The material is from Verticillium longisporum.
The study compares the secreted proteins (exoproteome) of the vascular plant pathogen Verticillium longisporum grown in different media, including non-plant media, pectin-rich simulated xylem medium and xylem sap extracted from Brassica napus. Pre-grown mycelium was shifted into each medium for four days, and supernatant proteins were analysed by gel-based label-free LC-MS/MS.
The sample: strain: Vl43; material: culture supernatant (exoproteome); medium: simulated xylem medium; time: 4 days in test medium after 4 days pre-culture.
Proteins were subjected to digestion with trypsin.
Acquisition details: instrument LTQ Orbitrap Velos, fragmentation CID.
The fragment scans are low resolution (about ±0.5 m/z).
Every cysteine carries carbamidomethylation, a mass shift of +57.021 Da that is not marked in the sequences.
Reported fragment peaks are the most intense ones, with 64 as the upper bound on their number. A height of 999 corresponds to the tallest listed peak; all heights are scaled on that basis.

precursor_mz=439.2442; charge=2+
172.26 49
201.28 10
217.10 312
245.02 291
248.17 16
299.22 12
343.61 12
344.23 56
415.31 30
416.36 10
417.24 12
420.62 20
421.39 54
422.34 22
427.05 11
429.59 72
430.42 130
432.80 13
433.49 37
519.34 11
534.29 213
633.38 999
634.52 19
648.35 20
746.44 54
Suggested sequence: MIVTGQTK
Reliability: 0.99
Mods: none
Elemental formula: C37H68N10O12S
Explained intensity: 86%
Bond coverage: 4 of 7
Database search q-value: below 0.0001
Order taken from the database: T4-Q6, T7-K8
Assignments:
217.10 → a2
245.02 → b2
248.17 → y2
344.23 → b3
415.31 → y4-H2O
416.36 → y4-H2O 13C
430.42 → prec-H2O^2+
534.29 → y5
633.38 → y6
634.52 → y6 13C
746.44 → y7